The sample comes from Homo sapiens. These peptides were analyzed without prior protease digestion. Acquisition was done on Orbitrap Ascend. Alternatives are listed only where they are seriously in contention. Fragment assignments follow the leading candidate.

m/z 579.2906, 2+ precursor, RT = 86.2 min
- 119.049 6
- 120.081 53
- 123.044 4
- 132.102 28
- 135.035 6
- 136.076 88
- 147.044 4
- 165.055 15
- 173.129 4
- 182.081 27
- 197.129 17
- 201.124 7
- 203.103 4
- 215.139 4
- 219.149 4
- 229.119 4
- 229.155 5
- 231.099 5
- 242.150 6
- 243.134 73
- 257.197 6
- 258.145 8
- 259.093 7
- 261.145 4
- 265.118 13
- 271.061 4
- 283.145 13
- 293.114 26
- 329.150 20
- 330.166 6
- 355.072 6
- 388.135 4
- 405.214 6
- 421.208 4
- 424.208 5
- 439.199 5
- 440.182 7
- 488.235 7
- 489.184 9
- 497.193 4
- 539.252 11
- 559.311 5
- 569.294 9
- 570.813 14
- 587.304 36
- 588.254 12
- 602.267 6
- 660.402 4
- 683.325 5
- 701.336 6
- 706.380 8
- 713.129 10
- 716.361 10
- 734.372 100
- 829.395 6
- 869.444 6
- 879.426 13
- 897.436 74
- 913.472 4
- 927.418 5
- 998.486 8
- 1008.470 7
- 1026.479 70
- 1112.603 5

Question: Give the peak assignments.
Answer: y1 +L = 132.102, y2 +E = 261.145, y3 +Y = 424.208, b2 +KE = 258.145, b4 +TE = 488.235, b5 +V = 587.304, b6 +F = 734.372, b7 +Y = 897.436, b8 +E = 1026.479, y2-H2O = 243.134, b5-H2O = 569.294, b6-H2O = 716.361, b7-H2O = 879.426, b8-H2O = 1008.470, a5 = 559.311, a6 = 706.380, a7 = 869.444, a8 = 998.486, int. EV-CO = 201.124, int. ET-CO = 203.103, int. EV = 229.119, int. ET = 231.099, int. YE-CO = 265.118, int. YE = 293.114, int. TEV = 330.166, int. FYE = 440.182, int. EVFY = 539.252, imm(F) = 120.081, imm(Y) = 136.076

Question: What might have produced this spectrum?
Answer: KETEVFYEL, 99%